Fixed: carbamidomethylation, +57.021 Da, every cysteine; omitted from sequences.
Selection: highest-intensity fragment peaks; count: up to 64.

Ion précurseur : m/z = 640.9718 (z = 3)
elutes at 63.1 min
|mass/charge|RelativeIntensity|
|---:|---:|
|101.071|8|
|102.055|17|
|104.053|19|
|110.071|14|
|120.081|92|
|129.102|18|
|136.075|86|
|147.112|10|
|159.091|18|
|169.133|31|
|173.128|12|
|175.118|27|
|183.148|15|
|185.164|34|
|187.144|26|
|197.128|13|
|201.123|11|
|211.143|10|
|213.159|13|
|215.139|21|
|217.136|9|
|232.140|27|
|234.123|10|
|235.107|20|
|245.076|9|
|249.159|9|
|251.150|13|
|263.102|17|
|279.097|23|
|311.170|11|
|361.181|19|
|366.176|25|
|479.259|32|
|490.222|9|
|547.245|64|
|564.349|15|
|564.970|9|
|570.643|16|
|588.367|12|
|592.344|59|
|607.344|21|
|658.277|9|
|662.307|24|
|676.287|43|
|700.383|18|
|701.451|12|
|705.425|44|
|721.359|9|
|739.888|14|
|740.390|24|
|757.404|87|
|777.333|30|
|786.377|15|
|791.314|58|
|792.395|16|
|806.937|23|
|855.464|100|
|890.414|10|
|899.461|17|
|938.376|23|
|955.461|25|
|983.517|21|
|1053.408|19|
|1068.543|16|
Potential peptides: {"LHDLLLYDFDEGEEGR": "99%"}
Molecular formula: C85H125N21O30; Calculated mass: 1919.8901 Da; Mass error: +1.8 ppm; Backbone bonds with an ion: 14 of 15; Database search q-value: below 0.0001; Protein: Uncharacterized protein LOC116287325 (LOC116287325, A0A6P8H330); Residues: 730-745; Neutral mass: 1919.894 Da
Fragment assignments: [(102.055, "E immonium"), (110.071, "H immonium"), (120.081, "F immonium"), (136.075, "Y immonium"), (175.118, "y1"), (232.140, "y2"), (235.107, "DF-CO internal"), (245.076, "DE internal"), (251.150, "b2"), (263.102, "DF internal"), (279.097, "YD internal"), (361.181, "y3"), (366.176, "b3"), (479.259, "b4"), (490.222, "y4"), (547.245, "y5"), (564.349, "a5"), (592.344, "b5"), (658.277, "y6-H2O"), (676.287, "y6"), (705.425, "b6"), (791.314, "y7"), (938.376, "y8"), (983.517, "b8"), (1053.408, "y9")]

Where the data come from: organism=Actinia fragacea. Digestion: trypsin. The data come from Q Exactive HF.